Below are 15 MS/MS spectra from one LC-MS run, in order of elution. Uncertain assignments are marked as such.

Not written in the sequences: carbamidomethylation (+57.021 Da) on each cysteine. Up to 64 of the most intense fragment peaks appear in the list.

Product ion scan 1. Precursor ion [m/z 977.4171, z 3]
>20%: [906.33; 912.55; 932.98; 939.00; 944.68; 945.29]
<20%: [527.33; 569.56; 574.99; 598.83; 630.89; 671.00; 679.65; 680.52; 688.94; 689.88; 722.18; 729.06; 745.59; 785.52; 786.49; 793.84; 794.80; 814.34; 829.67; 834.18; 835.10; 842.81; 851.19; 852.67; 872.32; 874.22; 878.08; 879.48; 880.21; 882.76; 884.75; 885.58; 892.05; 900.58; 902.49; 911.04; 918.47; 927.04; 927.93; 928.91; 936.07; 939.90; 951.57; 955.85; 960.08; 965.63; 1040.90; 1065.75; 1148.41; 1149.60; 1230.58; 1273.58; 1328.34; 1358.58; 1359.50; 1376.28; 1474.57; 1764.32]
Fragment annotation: 851.19 -> y8; 1148.41 -> y11 +PTV; 1358.58 -> y13 +PL; 679.65 -> y13^2; 527.33 -> b4; 814.34 -> b7 +GTE; 892.05 -> b14^2; 834.18 -> y8-NH3; 1474.57 -> b12-H3PO4; 842.81 -> b14-H3PO4^2; 882.76 -> b14-H2O^2; 944.68 -> precursor-H3PO4^3; 1149.60 -> y11+i; 1359.50 -> y13+i
Ranked matches:
#1 LREQGTES[+79.9663]RS[+79.9663]ST[+79.9663]PLPTVSSSAENTR	very low
#2 LREQGTES[+79.9663]RSS[+79.9663]T[+79.9663]PLPTVSSSAENTR	very low
#3 LREQGTES[+79.9663]RS[+79.9663]S[+79.9663]TPLPTVSSSAENTR	very low
#4 LREQGTESRS[+79.9663]S[+79.9663]T[+79.9663]PLPTVSSSAENTR	very low

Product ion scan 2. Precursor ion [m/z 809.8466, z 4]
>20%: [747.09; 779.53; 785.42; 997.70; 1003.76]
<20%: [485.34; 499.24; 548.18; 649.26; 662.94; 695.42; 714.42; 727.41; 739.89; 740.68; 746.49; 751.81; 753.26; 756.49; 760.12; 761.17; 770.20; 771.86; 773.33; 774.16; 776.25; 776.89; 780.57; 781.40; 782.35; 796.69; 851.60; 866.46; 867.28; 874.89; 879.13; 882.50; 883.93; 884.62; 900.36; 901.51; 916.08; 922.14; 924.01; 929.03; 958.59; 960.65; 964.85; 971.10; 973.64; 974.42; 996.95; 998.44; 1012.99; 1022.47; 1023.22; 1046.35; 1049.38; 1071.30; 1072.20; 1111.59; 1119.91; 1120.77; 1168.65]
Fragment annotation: 924.01 -> y14^2; 973.64 -> y15^2 +V; 1119.91 -> y18^2 +PPV; 960.65 -> y24^3; 1003.76 -> y25^3 +E; 900.36 -> b8; 499.24 -> b9^2 +P; 695.42 -> b13^2; 874.89 -> y14-H3PO4^2; 882.50 -> b8-H2O; 779.53 -> y19^3 or b21-H3PO4^3; 997.70 -> b9 or y25-H2O^3; 1071.30 -> y17^2 or y18-H3PO4^2; 1168.65 -> y19^2 or b21-H3PO4^2; 785.42 -> precursor-H3PO4^4; 901.51 -> b8+i
Ranked matches:
#1 VQENDGKEPPPVVNYEEDARS[+79.9663]VTS[+79.9663]MER via the M+1 peak	low
#2 VQENDGKEPPPVVNYEEDARS[+79.9663]VT[+79.9663]SMER via the M+1 peak	very low
#3 VQENDGKEPPPVVNYEEDARSVT[+79.9663]S[+79.9663]MER via the M+1 peak	very low

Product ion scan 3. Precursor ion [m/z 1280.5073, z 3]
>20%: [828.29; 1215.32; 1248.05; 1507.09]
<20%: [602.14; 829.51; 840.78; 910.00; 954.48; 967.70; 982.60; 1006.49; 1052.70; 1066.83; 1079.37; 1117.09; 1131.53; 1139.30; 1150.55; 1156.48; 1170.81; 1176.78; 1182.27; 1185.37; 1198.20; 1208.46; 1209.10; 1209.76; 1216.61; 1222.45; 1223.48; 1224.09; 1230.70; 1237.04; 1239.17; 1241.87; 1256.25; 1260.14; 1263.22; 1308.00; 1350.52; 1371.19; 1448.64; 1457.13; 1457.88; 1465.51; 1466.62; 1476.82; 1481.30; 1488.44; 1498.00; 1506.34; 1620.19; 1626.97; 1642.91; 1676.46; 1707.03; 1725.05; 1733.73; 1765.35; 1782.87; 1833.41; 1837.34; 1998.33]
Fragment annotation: 602.14 -> y5; 828.29 -> y7 +PE; 840.78 -> y16^2; 1066.83 -> y20^2; 1131.53 -> y21^2 +E; 1223.48 -> y23^2 +IA; 1725.05 -> y30^2; 1350.52 -> y13-H2O; 1215.32 -> y23-NH3^2; 1733.73 -> y31-H3PO4^2; 1230.70 -> b21-H3PO4^2; 1308.00 -> b23-H3PO4^2; 1506.34 -> b26^2 or b27-H3PO4^2; 1248.05 -> precursor-H3PO4^3
Ranked matches:
#1 FQDS[+79.9663]S[+79.9663]S[+79.9663]EEEDIAEEADHSKPSPGEAVPENEAIR	moderate

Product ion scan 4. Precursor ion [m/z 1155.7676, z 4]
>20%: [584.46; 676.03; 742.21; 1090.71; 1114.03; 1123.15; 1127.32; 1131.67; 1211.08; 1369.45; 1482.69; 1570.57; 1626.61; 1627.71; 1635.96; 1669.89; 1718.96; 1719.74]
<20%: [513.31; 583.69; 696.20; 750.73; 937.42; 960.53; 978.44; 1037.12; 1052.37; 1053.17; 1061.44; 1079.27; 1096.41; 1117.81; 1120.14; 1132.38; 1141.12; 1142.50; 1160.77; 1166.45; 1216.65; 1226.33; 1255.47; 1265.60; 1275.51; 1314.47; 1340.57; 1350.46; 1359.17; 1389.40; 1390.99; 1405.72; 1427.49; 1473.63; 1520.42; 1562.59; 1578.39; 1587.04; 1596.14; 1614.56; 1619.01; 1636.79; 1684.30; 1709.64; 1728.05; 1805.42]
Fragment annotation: none made
Ranked matches: none found

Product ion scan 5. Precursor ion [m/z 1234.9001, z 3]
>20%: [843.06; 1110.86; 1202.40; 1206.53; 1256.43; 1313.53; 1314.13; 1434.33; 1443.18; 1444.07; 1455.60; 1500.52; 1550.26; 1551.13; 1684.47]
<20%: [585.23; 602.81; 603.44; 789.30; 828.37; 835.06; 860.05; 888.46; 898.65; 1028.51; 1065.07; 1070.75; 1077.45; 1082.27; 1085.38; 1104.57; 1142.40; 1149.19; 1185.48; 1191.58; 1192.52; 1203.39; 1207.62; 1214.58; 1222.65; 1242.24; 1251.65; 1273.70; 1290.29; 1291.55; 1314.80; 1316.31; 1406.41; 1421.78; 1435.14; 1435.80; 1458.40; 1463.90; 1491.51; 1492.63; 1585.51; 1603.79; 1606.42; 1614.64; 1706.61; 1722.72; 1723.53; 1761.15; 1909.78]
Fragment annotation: 603.44 -> y7; 789.30 -> y9 +AD; 1202.40 -> y13; 1458.40 -> y15 +KQ; 843.06 -> y17^2 +PE; 1028.51 -> y20^2 +ELE; 1085.38 -> y21^2 +N; 1142.40 -> y22^2 +L; 1206.53 -> y23^2 +E; 1256.43 -> y24^2 +V; 1443.18 -> y27^2 +MKD; 1500.52 -> y28^2 +D; 1550.26 -> y29^2 +V; 1110.86 -> y31^3 +TE; 1722.72 -> y32^2 +D; 1149.19 -> y32^3; 1191.58 -> y33^3 +Q; 1077.45 -> b9; 1192.52 -> b10 +D; 1291.55 -> b11 +V; 585.23 -> y7-H2O; 1185.48 -> y13-NH3; 1434.33 -> y27-H2O^2; 1242.24 -> b21-H2O^2; 1313.53 -> y25^2 or y14-NH3; 1203.39 -> y13+i
Ranked matches:
#1 [+43.0058]-SQDTEVDMKDVELNELEPEKQPMNAADGAAAGEK	moderate

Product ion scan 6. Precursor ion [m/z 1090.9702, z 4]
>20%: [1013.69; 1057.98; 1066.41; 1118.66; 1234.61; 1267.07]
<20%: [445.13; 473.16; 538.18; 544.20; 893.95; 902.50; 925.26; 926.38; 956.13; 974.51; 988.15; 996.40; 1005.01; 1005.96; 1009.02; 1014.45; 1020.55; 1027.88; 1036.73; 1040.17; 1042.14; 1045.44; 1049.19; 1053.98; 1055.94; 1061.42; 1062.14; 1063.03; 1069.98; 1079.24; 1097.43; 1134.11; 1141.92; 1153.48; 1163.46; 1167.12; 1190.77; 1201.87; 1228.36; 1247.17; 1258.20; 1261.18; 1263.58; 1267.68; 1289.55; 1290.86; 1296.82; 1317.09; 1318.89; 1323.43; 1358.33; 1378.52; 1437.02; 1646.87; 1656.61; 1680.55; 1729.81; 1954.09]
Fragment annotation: 902.50 -> y8; 1163.46 -> y10 +NF; 1020.55 -> y18^2; 1069.98 -> y19^2 +V; 1118.66 -> y20^2 +P; 1267.07 -> y33^3; 1290.86 -> y34^3 +A; 1358.33 -> y36^3 +SD; 974.51 -> b10; 1061.42 -> b11 +S; 1228.36 -> b12 +S[+79.9663]; 1289.55 -> b23^2; 1729.81 -> b31^2; 1258.20 -> y34-H3PO4^3; 473.16 -> b5-H2O; 544.20 -> b6-H2O; 1378.52 -> b13-NH3; 1656.61 -> b16-H3PO4; 1013.69 -> b19-H3PO4^2; 1053.98 -> b19-H2O^2; 1005.01 -> b28-H3PO4^3; 1680.55 -> b31-H3PO4^2; 1153.48 -> b31^3 or b32-H3PO4^3; 1234.61 -> y32^3 or y33-H3PO4^3; 1066.41 -> precursor-H3PO4^4
Ranked matches:
#1 SNSSDAPGEESS[+79.9663]S[+79.9663]ETEKEIPVEQKEGAFSNFPISEETVK via the M+1 peak	very low
#2 SNSS[+79.9663]DAPGEESSS[+79.9663]ETEKEIPVEQKEGAFSNFPISEETVK via the M+1 peak	very low
#3 SNS[+79.9663]SDAPGEESSS[+79.9663]ETEKEIPVEQKEGAFSNFPISEETVK via the M+1 peak	very low
#4 SNSS[+79.9663]DAPGEESS[+79.9663]SETEKEIPVEQKEGAFSNFPISEETVK via the M+1 peak	very low

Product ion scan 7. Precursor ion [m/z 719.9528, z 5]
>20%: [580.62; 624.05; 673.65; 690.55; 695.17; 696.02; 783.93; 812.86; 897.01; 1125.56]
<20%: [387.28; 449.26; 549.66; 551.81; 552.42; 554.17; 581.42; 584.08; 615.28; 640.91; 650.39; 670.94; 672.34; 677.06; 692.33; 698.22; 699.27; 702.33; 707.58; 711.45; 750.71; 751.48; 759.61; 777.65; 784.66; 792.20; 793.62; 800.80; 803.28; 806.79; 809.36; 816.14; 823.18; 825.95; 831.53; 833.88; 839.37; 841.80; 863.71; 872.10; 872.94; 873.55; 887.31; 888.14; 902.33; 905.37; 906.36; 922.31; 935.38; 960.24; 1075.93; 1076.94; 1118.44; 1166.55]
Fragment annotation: 624.05 -> y5; 695.17 -> y6 +A; 792.20 -> y7 +P; 580.62 -> y12^2; 841.80 -> y27^3; 922.31 -> y29^3 +QL; 650.39 -> b13^2; 1075.93 -> b22^2; 1125.56 -> b23^2 +V; 551.81 -> b12-H3PO4^2 or y11^2; 696.02 -> y6+i
Ranked matches:
#1 AHSS[+79.9663]PASLQLGAVS[+79.9663]PGTLTASGVVSGPAAAPAAQHLR via the M+1 peak	very low
#2 AHSS[+79.9663]PASLQLGAVSPGTLT[+79.9663]ASGVVSGPAAAPAAQHLR via the M+1 peak	very low
#3 AHSS[+79.9663]PASLQLGAVSPGTLTAS[+79.9663]GVVSGPAAAPAAQHLR via the M+1 peak	very low

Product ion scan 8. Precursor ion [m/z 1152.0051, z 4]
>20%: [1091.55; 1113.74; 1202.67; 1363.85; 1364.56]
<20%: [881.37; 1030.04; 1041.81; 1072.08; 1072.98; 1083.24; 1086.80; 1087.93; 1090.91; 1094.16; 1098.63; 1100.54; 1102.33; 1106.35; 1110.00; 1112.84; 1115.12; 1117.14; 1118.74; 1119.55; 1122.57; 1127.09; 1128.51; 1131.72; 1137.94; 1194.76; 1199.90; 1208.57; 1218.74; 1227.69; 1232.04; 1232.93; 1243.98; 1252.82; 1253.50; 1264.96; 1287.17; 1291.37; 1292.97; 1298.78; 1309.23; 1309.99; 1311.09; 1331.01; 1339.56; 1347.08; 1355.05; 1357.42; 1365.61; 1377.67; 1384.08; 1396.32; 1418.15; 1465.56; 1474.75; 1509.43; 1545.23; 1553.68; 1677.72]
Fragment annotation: none made
Ranked matches: no confident match

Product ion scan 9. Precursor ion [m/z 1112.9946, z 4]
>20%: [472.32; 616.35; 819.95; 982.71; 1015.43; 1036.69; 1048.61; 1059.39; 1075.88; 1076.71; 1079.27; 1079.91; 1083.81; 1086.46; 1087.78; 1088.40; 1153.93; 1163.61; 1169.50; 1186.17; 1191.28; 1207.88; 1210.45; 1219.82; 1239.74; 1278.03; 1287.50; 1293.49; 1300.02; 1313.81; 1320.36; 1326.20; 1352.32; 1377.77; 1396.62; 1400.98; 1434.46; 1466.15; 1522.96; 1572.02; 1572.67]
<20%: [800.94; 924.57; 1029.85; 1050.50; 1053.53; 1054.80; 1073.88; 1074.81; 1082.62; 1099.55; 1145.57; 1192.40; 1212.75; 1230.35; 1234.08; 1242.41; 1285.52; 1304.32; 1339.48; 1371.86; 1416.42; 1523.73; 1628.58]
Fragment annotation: 472.32 -> y4; 616.35 -> y6 +GS; 1076.71 -> y10; 1153.93 -> y22^2; 1466.15 -> b26^2; 1522.96 -> b27^2 +I; 1572.02 -> b28^2 +V; 1628.58 -> b29^2 +I; 1086.46 -> b29^3; 1239.74 -> b33^3; 1278.03 -> b34^3 +D; 1326.20 -> b36^3 +GS; 1434.46 -> b39^3 +PDL; 1293.49 -> b36-H3PO4^3; 1048.61 -> b28^3 or y19^2; 1088.40 -> precursor-H3PO4^4
Ranked matches:
#1 NTT[+79.9663]VCEIS[+79.9663]SGDETSDIDRPGGQKLPLIVIDDDDDGSPDLK via the M+2 peak	very low
#2 NT[+79.9663]TVCEIS[+79.9663]SGDETSDIDRPGGQKLPLIVIDDDDDGSPDLK via the M+2 peak	very low
#3 NTTVCEIS[+79.9663]SGDETS[+79.9663]DIDRPGGQKLPLIVIDDDDDGSPDLK via the M+2 peak	very low
#4 NTT[+79.9663]VCEISSGDETS[+79.9663]DIDRPGGQKLPLIVIDDDDDGSPDLK via the M+2 peak	very low

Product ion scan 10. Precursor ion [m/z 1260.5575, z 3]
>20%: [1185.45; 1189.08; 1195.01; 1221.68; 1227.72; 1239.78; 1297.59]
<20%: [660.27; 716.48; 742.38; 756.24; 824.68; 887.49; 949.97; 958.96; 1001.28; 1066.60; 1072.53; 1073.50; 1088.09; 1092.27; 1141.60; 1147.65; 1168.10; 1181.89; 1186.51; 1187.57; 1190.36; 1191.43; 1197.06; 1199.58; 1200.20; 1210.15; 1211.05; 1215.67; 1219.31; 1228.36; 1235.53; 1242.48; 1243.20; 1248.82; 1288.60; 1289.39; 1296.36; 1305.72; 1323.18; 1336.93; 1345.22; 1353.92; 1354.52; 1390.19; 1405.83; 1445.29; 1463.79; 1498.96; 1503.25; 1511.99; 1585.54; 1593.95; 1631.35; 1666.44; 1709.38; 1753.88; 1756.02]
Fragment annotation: 887.49 -> y9; 1190.36 -> y12 +TAM; 1297.59 -> y24^2; 756.24 -> b6; 1185.45 -> b10; 1066.60 -> b18^2; 1200.20 -> y23-H3PO4^2; 1288.60 -> y24-H2O^2; 1296.36 -> b23-H3PO4^2; 1753.88 -> b33-H3PO4^2; 1227.72 -> precursor-H3PO4^3; 1186.51 -> b10+i; 1191.43 -> y12+i
Ranked matches:
#1 HNLFEDNMALPSES[+79.9663]VS[+79.9663]SLTDLKTAMGSNQASPAR via the M+1 peak	very low
#2 HNLFEDNMALPSES[+79.9663]VSS[+79.9663]LTDLKTAMGSNQASPAR via the M+1 peak	very low
#3 HNLFEDNMALPS[+79.9663]ESVS[+79.9663]SLTDLKTAMGSNQASPAR via the M+1 peak	very low
#4 HNLFEDNMALPS[+79.9663]ESVSS[+79.9663]LTDLKTAMGSNQASPAR via the M+1 peak	very low

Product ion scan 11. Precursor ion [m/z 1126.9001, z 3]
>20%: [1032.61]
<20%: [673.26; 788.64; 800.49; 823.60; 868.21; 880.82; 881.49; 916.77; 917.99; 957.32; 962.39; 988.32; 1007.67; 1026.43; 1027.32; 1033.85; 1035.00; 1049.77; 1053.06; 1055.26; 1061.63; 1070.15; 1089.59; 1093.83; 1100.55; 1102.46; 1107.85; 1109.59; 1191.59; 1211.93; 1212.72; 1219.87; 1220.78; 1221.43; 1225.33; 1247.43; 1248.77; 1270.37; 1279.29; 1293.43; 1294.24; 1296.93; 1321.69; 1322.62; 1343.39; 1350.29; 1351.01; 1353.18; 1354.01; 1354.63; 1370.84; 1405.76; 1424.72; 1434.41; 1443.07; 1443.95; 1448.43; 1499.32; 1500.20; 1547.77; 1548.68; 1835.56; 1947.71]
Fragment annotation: 673.26 -> y6; 823.60 -> y16^2; 880.82 -> y17^2 +D; 916.77 -> y18^2 +A; 1219.87 -> y23^2; 1293.43 -> y24^2 +F; 1321.69 -> y25^2 +G; 1350.29 -> y26^2 +G; 1443.07 -> y28^2 +GQ; 1499.32 -> y29^2 +I; 1547.77 -> y30^2 +P; 1032.61 -> y30^3; 1070.15 -> y31^3 +L; 1061.63 -> b21^2
Ranked matches:
#1 LGLPIGQGGFGCIYLADTNSSKPVGSDAPCVVK via the M+1 peak	high

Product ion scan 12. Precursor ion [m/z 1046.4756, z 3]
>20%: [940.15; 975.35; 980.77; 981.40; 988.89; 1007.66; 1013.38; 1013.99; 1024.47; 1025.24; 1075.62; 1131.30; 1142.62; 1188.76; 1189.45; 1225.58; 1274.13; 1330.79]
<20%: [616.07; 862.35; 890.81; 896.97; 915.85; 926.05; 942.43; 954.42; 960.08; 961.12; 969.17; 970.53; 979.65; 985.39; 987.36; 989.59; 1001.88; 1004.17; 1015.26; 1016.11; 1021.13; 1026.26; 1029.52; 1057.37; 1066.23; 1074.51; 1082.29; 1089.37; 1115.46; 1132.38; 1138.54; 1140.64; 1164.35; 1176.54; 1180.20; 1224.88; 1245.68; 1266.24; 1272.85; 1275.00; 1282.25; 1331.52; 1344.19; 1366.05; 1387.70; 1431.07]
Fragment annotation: 942.43 -> y7; 1057.37 -> y8 +D; 896.97 -> y14^2; 988.89 -> y16^2 +PS; 1024.47 -> y17^2 +A; 1189.45 -> y20^2 +DLT; 1245.68 -> y21^2 +I; 1274.13 -> y22^2 +G; 1330.79 -> y23^2 +L; 1431.07 -> y25^2 +SL; 1115.46 -> y9-H3PO4; 975.35 -> y17-H3PO4^2; 970.53 -> b9-H2O; 1142.62 -> b11-H2O; 940.15 -> y15^2 or y16-H3PO4^2; 1013.38 -> precursor-H3PO4^3
Ranked matches:
#1 LYSLLGIDLTAPSNNSS[+79.9663]PRDS[+79.9663]PCKENK via the M+1 peak	very low
#2 LYSLLGIDLTAPSNN[+0.9840]S[+79.9663]S[+79.9663]PRDSPCKENK	very low
#3 LYSLLGIDLTAPSN[+0.9840]NS[+79.9663]S[+79.9663]PRDSPCKENK	very low
#4 LYSLLGIDLTAPSNNS[+79.9663]S[+79.9663]PRDSPCKENK via the M+1 peak	very low

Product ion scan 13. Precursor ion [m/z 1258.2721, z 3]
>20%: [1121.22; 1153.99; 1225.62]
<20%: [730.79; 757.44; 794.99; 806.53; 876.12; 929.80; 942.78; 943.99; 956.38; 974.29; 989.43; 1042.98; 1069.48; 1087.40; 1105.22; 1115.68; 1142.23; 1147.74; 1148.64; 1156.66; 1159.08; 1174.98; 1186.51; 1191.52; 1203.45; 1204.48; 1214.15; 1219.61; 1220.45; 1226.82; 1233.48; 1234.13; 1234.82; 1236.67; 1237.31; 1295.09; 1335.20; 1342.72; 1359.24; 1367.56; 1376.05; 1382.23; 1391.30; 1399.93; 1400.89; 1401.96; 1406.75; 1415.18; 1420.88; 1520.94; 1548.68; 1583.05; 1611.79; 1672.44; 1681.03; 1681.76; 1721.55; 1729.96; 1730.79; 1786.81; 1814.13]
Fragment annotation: 974.29 -> y8; 1087.40 -> y9 +L; 1186.51 -> y10 +V; 1611.79 -> y14; 1729.96 -> y30^2; 1153.99 -> y30^3; 1191.52 -> y31^3 +L; 1399.93 -> b25^2; 956.38 -> y8-H2O; 989.43 -> y9-H3PO4; 757.44 -> y14-H3PO4^2; 1583.05 -> b29-H3PO4^2; 1225.62 -> precursor-H3PO4^3
Ranked matches:
#1 SLLPNSSQDELM[+15.9949]EVEKSEQPLSQVLPSLS[+79.9663]PEHK via the M+1 peak	very low
#2 SLLPNSSQDELM[+15.9949]EVEKSEQ[+0.9840]PLSQVLPSLS[+79.9663]PEHK	very low
#3 SLLP[+15.9949]NSSQDELMEVEKSEQPLSQVLPSLS[+79.9663]PEHK via the M+1 peak	very low
#4 SLLPN[+0.9840]SSQDELM[+15.9949]EVEKSEQPLSQVLPSLS[+79.9663]PEHK	very low

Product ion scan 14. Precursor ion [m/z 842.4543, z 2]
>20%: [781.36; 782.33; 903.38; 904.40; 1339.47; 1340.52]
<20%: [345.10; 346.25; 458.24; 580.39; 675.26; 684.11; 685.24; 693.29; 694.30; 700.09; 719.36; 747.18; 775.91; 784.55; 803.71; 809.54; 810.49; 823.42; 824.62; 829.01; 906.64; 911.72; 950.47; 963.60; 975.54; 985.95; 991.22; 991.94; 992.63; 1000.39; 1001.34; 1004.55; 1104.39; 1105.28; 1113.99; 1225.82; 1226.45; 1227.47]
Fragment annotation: 345.10 -> y4; 458.24 -> y5 +L; 684.11 -> y7 +PE; 781.36 -> y8 +P; 991.22 -> y10 +PL; 1104.39 -> y11 +L; 580.39 -> b5; 693.29 -> b6 +L; 903.38 -> b8 +PL; 1000.39 -> b9 +P; 1226.45 -> b11 +PE; 1339.47 -> b12 +L; 775.91 -> b15^2 +PGG; 685.24 -> y7+i; 694.30 -> b6+i; 782.33 -> y8+i; 904.40 -> b8+i; 1001.34 -> b9+i; 1105.28 -> y11+i; 1227.47 -> b11+i; 1340.52 -> b12+i
Ranked matches:
#1 HLLTDLPLPPELPGGD	very high

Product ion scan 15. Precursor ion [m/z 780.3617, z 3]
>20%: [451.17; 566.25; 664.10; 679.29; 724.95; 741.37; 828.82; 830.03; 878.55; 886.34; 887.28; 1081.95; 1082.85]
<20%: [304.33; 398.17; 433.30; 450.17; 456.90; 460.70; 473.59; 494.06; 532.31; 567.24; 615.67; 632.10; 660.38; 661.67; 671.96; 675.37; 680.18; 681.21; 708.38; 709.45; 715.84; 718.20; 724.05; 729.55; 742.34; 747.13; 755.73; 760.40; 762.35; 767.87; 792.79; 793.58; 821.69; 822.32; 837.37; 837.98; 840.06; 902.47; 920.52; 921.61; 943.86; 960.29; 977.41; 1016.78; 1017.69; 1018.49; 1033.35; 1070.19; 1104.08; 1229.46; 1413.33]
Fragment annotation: 304.33 -> y2 +ER; 451.17 -> y3 +F; 566.25 -> y4 +D; 679.29 -> y5 +L; 920.52 -> y7 +QL; 460.70 -> y7^2; 977.41 -> y8 +G; 1229.46 -> b10; 830.03 -> b14^2; 886.34 -> b15^2 +L; 943.86 -> b16^2 +D; 1017.69 -> b17^2 +F; 1081.95 -> b18^2 +E; 433.30 -> y3-H2O; 902.47 -> y7-H2O; 632.10 -> b11-H3PO4^2; 671.96 -> b11-H2O^2; 660.38 -> b12-H3PO4^2; 837.37 -> b15-H3PO4^2; 1033.35 -> b18-H3PO4^2; 747.13 -> precursor-H3PO4^3; 567.24 -> y4+i; 680.18 -> y5+i
Ranked matches:
#1 KSNIS[+79.9663]PNFNFMGQLLDFER via the M+2 peak	high
#2 KS[+79.9663]NISPNFNFMGQLLDFER via the M+2 peak	very low

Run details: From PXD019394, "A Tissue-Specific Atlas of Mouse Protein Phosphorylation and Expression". Sample organism: Mus musculus. Recorded for this sample: run type: fraction series; material: testis; extract: phosphopeptides, SCX-IMAC enrichment; fraction: 8. Cleaved with trypsin. Peptides were fragmented with CID and the spectra were recorded on LTQ Orbitrap. Fragment tolerance: 0.5 m/z.